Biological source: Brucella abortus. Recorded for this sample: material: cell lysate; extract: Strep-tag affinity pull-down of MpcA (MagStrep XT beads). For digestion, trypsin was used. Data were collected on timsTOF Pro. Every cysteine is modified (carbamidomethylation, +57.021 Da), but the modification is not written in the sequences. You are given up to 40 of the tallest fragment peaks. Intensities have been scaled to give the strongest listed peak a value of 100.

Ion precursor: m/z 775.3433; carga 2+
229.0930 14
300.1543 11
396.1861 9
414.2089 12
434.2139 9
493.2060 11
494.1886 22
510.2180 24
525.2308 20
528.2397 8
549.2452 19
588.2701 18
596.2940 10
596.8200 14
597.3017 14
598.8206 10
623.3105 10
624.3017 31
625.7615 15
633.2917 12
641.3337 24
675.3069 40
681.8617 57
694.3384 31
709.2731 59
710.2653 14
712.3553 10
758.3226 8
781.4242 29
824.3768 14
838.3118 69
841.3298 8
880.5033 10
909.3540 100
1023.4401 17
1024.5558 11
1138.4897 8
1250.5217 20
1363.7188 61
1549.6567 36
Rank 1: EAVNNLAECDCVR
Estimated confidence: 99%
Could also be: none
Mods: only the fixed ones
Elemental formula: C60H100N20O24S2
Calculated monoisotopic mass: 1548.6661 Da
Error: +3.9 ppm
Intensity explained: 54%
Backbone bonds with an ion: 8 of 12
Organism: Brucella abortus
Assigned peaks: 909.35 y7; 838.31 y6; 709.27 y5; 675.31 y11 2+; 624.30 b6-NH3; 694.34 b7-H2O; 641.33 b6; 1250.52 y10; 549.25 y4; 625.76 y10 2+; 824.38 b8-NH3; 229.09 internal NN; 300.15 b3; 623.31 b6-H2O; 712.36 b7; 396.19 b4-H2O; 434.21 y3; 528.24 b5